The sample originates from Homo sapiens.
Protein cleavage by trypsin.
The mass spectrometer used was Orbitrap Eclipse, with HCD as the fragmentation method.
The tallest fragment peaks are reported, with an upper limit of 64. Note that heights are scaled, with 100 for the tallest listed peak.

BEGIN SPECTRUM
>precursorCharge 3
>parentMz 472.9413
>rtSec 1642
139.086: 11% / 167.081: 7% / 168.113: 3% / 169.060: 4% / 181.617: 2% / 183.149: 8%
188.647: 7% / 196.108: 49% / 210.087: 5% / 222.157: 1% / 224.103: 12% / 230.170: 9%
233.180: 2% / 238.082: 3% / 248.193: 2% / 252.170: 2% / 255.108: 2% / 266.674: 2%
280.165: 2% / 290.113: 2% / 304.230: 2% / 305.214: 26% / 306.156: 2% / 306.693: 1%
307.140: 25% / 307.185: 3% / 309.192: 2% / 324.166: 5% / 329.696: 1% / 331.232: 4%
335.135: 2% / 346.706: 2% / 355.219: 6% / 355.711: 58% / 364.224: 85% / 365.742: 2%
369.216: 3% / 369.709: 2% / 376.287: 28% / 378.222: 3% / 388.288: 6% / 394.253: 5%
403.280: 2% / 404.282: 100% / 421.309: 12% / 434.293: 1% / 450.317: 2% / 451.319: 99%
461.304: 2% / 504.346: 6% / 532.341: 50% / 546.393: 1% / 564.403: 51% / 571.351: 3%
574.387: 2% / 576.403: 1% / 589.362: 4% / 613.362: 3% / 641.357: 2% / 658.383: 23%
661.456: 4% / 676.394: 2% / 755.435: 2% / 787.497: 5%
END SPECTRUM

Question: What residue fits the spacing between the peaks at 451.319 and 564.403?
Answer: Difference 113.084, in line with leucine or isoleucine (L/I) (residue mass 113.084).

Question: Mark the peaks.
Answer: 305.21: intact tag | 331.23: y3++ | 365.74: y4-H3PO4++ | 376.29: a1 | 394.25: y5-H3PO4++ | 404.28: b1 | 434.29: y1-NH3 | 451.32: y1 | 504.35: a2 | 532.34: b2 | 546.39: y2-H2O | 564.40: y2 | 571.35: b3-H2O | 589.36: b3 | 658.38: b4-H3PO4 | 661.46: y3 | 755.44: b5-H3PO4 | 787.50: y5-H3PO4

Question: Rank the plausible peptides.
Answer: (tmtpro)-VQGS(ph)PLK(tmtpro), probability 99%

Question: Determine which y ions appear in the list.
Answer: y1, y2 and y3.